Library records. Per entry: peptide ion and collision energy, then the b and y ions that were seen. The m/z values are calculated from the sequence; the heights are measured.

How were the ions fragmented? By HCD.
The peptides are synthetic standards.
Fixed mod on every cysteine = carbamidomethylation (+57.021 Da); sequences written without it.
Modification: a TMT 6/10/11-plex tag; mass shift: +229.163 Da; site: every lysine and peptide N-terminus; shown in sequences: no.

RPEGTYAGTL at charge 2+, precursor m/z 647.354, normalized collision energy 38
132.102	35	y1
233.150	51	y2
290.171	5	y3
361.208	1	y4
385.722	25	b5²⁺
386.271	31	b1
467.253	67	b6²⁺
483.324	2	b2
502.772	69	b7²⁺
531.282	100	b8²⁺
581.806	37	b9²⁺
612.367	12	b3
669.388	3	b4
770.436	15	b5
908.436	3	y9
933.499	24	b6
1004.536	17	b7
1061.558	29	b8
1162.605	4	b9

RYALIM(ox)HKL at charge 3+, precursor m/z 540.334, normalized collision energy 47
132.102	5	y1
193.639	19	b1²⁺
275.171	7	b2²⁺
310.690	36	b3²⁺
313.713	20	y3²⁺
367.232	34	b4²⁺
423.774	22	b5²⁺
489.360	100	y2
549.335	6	b2
620.372	33	b3
626.419	35	y3
733.456	57	b4
846.540	22	b5

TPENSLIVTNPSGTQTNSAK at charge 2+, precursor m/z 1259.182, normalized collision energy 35
331.218	63	b1
376.276	46	y1
447.313	16	y2
534.345	21	y3
557.313	18	b3
648.388	24	y4
671.356	17	b4
749.435	27	y5
758.388	27	b5
871.472	51	b6
877.494	10	y6
978.542	8	y7
984.556	70	b7
1035.563	17	y8
1083.625	66	b8
1122.595	7	y9
1184.672	21	b9
1219.648	100	y10
1298.715	51	b10
1333.691	27	y11
1434.739	38	y12
1533.807	27	y13
1646.891	8	y14

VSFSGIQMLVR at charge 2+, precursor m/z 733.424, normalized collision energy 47
175.119	100	y1
274.187	12	y2
329.239	46	b1
387.271	9	y3
416.271	34	b2
518.312	10	y4
563.339	19	b3
646.370	5	y5
650.371	24	b4
707.393	98	b5
759.455	1	y6
816.476	5	y7
820.477	32	b6
903.508	7	y8
948.535	26	b7
1050.576	4	y9
1079.576	3	b8
1137.609	11	y10

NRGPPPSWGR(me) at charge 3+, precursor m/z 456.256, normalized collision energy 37
189.135	83	y1
246.156	5	y2
250.661	35	b2²⁺
279.172	31	b3²⁺
327.698	27	b4²⁺
344.213	19	b1
357.190	18	y6²⁺
376.224	17	b5²⁺
405.716	10	y7²⁺
424.751	9	b6²⁺
432.235	12	y3
468.267	40	b7²⁺
519.267	19	y4
561.306	16	b8²⁺
589.817	22	b9²⁺
616.320	100	y5
713.373	76	y6
810.426	25	y7
867.447	24	y8
935.526	9	b7

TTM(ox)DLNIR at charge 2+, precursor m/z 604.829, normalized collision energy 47
175.119	88	y1
288.203	13	y2
331.218	21	b1
402.246	9	y3
432.266	19	b2
515.330	100	y4
694.328	13	b4

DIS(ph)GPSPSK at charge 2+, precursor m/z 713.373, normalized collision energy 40
345.197	100	b1
376.276	47	y1
458.281	22	b2
463.308	11	y2
560.361	68	y3
647.393	11	y4
744.445	24	y5
801.467	24	y6

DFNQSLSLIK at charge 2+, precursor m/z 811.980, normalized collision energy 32
345.197	49	b1
376.276	100	y1
489.360	41	y2
492.266	22	b2
602.444	24	y3
606.308	29	b3
689.476	50	y4
734.367	33	b4
802.560	22	y5
821.399	32	b5
889.592	35	y6
934.483	28	b6
1017.651	13	y7
1021.515	29	b7
1131.693	14	y8
1134.599	28	b8
1247.683	32	b9
1278.762	17	y9

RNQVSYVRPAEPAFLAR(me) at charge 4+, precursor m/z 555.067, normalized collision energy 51
189.135	100	y1
193.639	42	b1²⁺
250.661	39	b2²⁺
260.172	14	y2
296.184	2	y5²⁺
314.690	16	b3²⁺
364.224	23	b4²⁺
373.256	12	y3
386.271	23	b1
407.740	100	b5²⁺
411.574	3	b8³⁺
467.604	2	b10³⁺
489.272	72	b6²⁺
500.314	75	b2
510.618	4	b11³⁺
520.324	13	y4
538.806	9	b7²⁺
542.969	5	b12³⁺
571.327	1	y10²⁺
591.361	13	y5
616.857	1	b8²⁺
628.373	9	b3
665.383	2	b9²⁺
688.414	21	y6
700.902	1	b10²⁺
702.393	1	y12²⁺
727.441	5	b4
745.909	1	y13²⁺
765.423	4	b11²⁺
795.444	1	y14²⁺
813.949	1	b12²⁺
814.473	18	b5
817.457	2	y7
849.468	4	b13²⁺
888.494	3	y8
977.537	9	b6
979.544	12	b15²⁺
985.547	8	y9
1076.605	5	b7

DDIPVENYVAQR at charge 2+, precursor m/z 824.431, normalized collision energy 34
175.119	16	y1
303.178	2	y2
345.197	12	b1
374.215	4	y3
440.220	4	y7²⁺
460.224	100	b2
573.308	42	b3
636.346	5	y5
670.361	5	b4
750.389	12	y6
769.429	9	b5
879.432	3	y7
898.472	10	b6
1012.515	11	b7
1075.553	58	y9
1175.578	8	b8
1188.637	32	y10
1274.647	7	b9
1303.664	10	y11
1345.684	3	b10
1473.742	5	b11

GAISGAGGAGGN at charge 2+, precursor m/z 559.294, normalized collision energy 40
133.061	100	y1
190.082	23	y2
247.104	19	y3
287.192	10	b1
358.229	41	b2
471.313	47	b3
558.345	27	b4
615.366	79	b5
686.403	32	b6
743.425	36	b7
800.446	70	b8
871.484	15	b9
928.505	7	b10
985.526	4	b11

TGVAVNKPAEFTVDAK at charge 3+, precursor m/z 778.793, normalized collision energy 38
331.218	19	b1
376.276	27	y1
388.239	21	b2
447.313	100	y2
487.308	32	b3
558.345	33	b4
562.340	24	y3
564.861	36	b7²⁺
613.387	3	b8²⁺
648.906	11	b9²⁺
657.413	16	b5
661.408	11	y4
713.427	20	b10²⁺
762.456	13	y5
771.456	14	b6
782.461	5	y10²⁺
786.961	8	b11²⁺
837.485	8	b12²⁺
839.482	5	y11²⁺
887.019	3	b13²⁺
889.017	3	y12²⁺
909.524	12	y6
924.535	4	y13²⁺
944.533	16	b14²⁺
980.051	2	b15²⁺
1002.580	5	y15²⁺
1038.567	6	y7
1109.604	3	y8
1128.714	3	b7
1206.657	23	y9